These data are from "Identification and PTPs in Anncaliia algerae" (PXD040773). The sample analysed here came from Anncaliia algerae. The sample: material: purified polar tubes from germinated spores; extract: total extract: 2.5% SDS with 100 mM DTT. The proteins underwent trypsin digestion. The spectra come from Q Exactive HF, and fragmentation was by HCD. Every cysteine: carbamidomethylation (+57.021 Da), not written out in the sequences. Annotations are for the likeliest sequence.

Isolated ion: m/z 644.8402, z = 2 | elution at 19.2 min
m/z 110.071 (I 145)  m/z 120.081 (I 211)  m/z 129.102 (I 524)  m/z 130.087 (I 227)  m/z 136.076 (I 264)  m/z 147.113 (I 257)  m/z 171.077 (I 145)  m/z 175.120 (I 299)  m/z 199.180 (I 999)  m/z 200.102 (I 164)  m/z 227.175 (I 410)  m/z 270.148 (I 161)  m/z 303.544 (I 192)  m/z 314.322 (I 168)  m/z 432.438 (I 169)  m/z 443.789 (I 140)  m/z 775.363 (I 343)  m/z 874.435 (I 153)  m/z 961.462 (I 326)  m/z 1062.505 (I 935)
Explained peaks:
- 199.180: a2
- 1062.505: y9
- 227.175: b2
- 775.363: y6
- 961.462: y8
- 175.120: y1
- 874.435: y7
Proposed sequence: IITSVENEVER
Est. probability: 99%
Modified residues: none; Formula: C54H93N15O21; Precursor error: -0.9 ppm; Explained intensity: 56%; Residues the ladder does not order: E6-E10